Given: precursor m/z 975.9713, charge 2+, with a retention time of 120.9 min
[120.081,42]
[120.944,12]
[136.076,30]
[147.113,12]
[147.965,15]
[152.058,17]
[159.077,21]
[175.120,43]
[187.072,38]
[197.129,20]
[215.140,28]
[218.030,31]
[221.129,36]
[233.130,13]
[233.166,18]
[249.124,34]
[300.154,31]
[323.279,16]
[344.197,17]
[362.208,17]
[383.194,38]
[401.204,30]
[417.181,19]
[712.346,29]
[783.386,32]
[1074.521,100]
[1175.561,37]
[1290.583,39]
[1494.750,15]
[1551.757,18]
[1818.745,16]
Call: GEITFLDTPGHAAFTSMR
Certainty: 99%
PTMs: none
Error: -1.3 ppm
Explained intensity: 73%
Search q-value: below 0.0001
Source protein: Translation initiation factor IF-2 (infB, B4F2B9)
Location: 464-481
Organism: Proteus mirabilis
Fragment ions:
120.081 → imm(F)
159.077 → a2
175.120 → y1
187.072 → b2
197.129 → int. IT-H2O
215.140 → int. IT
221.129 → int. TF-CO
249.124 → int. TF
300.154 → b3
344.197 → int. ITF-H2O
362.208 → int. ITF
383.194 → b4-H2O
401.204 → b4
712.346 → y6
783.386 → y7
1074.521 → y10
1175.561 → y11
1290.583 → y12

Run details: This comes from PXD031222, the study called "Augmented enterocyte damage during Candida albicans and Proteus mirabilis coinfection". Organisms in this study: Candida albicans and Proteus mirabilis HI4320. Conditions of this sample: strain: HI4320; medium: KBM cell culture medium; treatment: none (unconditioned medium); time: 5 h. Cleaved with trypsin. Instrument of acquisition: Q Exactive HF.